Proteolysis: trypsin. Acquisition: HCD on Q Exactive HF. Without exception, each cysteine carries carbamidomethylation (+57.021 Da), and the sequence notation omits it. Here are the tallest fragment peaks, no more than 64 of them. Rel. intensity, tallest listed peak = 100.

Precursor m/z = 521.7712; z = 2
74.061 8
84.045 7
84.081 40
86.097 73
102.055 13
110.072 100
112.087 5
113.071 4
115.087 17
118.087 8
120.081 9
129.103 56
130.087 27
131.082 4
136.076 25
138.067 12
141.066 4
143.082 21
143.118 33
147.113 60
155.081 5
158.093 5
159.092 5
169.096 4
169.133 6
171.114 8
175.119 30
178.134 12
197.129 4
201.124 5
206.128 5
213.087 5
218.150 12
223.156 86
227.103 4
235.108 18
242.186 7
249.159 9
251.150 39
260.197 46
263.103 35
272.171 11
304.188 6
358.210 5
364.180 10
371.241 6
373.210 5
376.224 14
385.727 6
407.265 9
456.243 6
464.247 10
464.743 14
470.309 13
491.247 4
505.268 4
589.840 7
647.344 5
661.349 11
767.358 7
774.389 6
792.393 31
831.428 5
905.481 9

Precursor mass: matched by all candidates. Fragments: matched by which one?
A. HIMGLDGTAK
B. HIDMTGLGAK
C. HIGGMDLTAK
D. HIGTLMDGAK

The peptide is HIMGLDGTAK (A). Tally of matched b and y ions: 8 for A, 5 for B, 5 for C and 5 for D.

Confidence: confident, 99%
Identified fragments:
74.061 imm T
84.081 imm K-NH3
86.097 imm L/I
110.072 imm H
129.103 y1-H2O
130.087 y1-NH3
143.118 internal-GL-CO
147.113 y1
171.114 internal-GL
201.124 y2-NH3
218.150 y2
223.156 a2
251.150 b2
358.210 y4-H2O
364.180 b3-H2O
376.224 y4
491.247 y5
661.349 y7
774.389 y8-H2O
792.393 y8
905.481 y9